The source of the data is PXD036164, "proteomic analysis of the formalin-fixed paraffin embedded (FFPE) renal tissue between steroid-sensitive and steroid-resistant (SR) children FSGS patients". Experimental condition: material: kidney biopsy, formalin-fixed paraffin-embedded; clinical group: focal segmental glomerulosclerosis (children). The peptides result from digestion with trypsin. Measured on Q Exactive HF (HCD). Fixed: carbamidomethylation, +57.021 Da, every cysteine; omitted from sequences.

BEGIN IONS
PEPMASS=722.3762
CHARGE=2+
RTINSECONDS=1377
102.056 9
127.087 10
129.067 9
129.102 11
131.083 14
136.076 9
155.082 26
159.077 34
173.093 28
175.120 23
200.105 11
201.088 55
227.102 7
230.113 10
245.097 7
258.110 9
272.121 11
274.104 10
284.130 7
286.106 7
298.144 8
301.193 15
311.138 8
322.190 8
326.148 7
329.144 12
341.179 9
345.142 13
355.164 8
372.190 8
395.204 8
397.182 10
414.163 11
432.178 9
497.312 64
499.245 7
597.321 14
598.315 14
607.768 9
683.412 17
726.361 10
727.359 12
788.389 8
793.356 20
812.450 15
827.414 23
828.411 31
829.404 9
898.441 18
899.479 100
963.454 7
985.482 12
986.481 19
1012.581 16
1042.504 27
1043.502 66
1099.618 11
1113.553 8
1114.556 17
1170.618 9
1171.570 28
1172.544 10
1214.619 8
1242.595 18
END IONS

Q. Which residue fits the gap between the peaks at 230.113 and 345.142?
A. The gap is 115.029, which matches aspartate (D), residue mass 115.027.

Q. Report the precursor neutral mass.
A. 1442.738 Da, obtained as 2 × (m/z − 1.00728).

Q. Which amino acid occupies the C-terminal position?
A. K = lysine.

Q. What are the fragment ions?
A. 497.312 (y5); 683.412 (y7); 812.450 (y8); 899.479 (y9); 1012.581 (y10); 1099.618 (y11); 1214.619 (y12); 159.077 (b2); 230.113 (b3); 345.142 (b4); 432.178 (b5); 129.102 (y1-H2O); 414.163 (b5-H2O); 131.083 (a2); 258.110 (AAD internal); 274.104 (ADS internal); 102.056 (E immonium)

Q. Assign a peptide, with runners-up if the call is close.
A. SAADSISESVPVGPK
Estimated confidence: almost certain, 99%

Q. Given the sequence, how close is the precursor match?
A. The m/z calculates to 722.3699, so the error is +8.7 ppm.

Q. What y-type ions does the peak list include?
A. y5, y7, y8, y9, y10, y11 and y12.

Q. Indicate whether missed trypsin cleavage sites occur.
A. No.